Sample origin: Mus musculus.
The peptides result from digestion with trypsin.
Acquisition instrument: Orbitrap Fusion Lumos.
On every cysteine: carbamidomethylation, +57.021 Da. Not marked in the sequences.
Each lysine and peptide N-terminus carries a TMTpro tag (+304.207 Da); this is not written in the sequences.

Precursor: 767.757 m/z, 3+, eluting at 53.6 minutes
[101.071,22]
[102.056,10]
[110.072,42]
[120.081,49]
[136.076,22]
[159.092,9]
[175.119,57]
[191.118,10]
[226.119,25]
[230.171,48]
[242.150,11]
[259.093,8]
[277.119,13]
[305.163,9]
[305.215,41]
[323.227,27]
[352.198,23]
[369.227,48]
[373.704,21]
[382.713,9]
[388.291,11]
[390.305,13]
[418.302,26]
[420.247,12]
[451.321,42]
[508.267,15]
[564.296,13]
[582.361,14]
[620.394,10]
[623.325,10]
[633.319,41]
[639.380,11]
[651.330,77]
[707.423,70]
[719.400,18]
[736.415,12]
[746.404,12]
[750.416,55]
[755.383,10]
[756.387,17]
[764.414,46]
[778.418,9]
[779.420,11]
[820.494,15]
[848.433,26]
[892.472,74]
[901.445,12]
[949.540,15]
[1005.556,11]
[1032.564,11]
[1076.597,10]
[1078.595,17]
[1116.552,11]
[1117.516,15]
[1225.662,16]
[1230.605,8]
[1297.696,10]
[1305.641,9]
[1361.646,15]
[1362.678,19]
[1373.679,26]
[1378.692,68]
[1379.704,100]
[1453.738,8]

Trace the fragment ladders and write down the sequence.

For the precursor at m/z 767.757 in charge state 3+, the neutral mass is 2300.249 Da.

y ladder (C-terminus first), start = water + proton (19.018):
y1 175.119: +156.101 = R
y3 369.227: +194.108 = a mass that would fit P + P
y 707.423: +338.196 = a gap, left open
y 949.540: +242.117 = possibly E + L/I, or N + Q
y 1078.595: +129.055 = E
y 1225.662: +147.067 = F
Remainder from the last y ion to MH+: 1075.59 = a gap, left open

With a proton (1.007) as the starting point, the b ladder from the N-terminus reads:
b1 420.247: +419.240 = D with the terminal +304.21
b3 564.296: +144.049 = possibly G + S
b4 651.330: +87.034 = S
b5 764.414: +113.084 = L/I
b6 892.472: +128.058 = Q
b7 1005.556: +113.084 = L/I
b8 1076.597: +71.041 = A

That gives D<144.049>SLQLAFE<242.117><338.196><194.108>R; these steps do not settle the rest. I and L are not distinguished.

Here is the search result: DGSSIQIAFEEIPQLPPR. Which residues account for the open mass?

- GS: calculated 144.053, observed 144.049
- EI: calculated 242.127, observed 242.117
- PQL: calculated 338.195, observed 338.196
- PP: calculated 194.106, observed 194.108
The whole peptide comes to 2300.234 Da, against 2300.249 measured.

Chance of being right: 0.99
Fragment annotation: 101.071 -> imm Q | 102.056 -> imm E | 120.081 -> imm F | 175.119 -> y1 | 305.215 -> whole tag | 352.198 -> y3-NH3 | 369.227 -> y3 | 420.247 -> b1 | 564.296 -> b3 | 633.319 -> b4-H2O | 651.330 -> b4 | 707.423 -> y6 | 736.415 -> a5 | 746.404 -> b5-H2O | 764.414 -> b5 | 892.472 -> b6 | 949.540 -> y8 | 1005.556 -> b7 | 1076.597 -> b8 | 1078.595 -> y9 | 1225.662 -> y10